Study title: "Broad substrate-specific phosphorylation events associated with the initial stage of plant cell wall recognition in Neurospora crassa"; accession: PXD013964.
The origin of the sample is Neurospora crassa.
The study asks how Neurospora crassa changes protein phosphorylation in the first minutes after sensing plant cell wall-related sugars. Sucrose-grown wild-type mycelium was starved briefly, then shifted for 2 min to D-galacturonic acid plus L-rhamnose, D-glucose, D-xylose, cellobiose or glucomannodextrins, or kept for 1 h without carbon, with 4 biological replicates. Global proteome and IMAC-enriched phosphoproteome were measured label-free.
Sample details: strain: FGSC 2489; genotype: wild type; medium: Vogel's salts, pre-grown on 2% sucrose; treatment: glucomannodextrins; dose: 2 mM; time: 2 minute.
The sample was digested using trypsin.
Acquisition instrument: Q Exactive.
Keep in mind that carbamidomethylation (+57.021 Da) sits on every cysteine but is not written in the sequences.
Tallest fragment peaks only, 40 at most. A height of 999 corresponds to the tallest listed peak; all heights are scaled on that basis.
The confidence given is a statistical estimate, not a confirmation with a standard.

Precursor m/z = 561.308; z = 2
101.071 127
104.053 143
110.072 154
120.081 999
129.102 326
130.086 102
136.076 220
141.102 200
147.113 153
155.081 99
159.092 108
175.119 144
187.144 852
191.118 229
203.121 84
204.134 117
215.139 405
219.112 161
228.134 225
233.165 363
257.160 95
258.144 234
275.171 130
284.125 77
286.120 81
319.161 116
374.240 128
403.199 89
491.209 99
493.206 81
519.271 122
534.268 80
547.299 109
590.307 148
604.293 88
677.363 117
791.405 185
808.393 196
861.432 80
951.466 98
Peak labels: [(147.113, "y1+ +K"), (275.171, "y2+ +Q"), (374.240, "y3+ +V"), (677.363, "y6+ +ATM"), (215.139, "b2+ +TL"), (129.102, "y1-H2O+"), (130.086, "y1-NH3+"), (257.160, "y2-H2O+"), (258.144, "y2-NH3+"), (187.144, "a2+"), (403.199, "VMAT internal"), (101.071, "Q immonium"), (104.053, "M immonium")]
Putative IDs:
* TLVMATMVQK (0.99)
Monoisotopic mass: 1120.5984 Da; Bond coverage: 5 of 9; Protein match: Ribosomal RNA-processing protein 42 (NCU01806, Q1K542); Protein positions: 361-370; Organism: Neurospora crassa; Observed mass: 1120.601 Da; Order taken from the database: T1-L2, V3-M4, A5-M7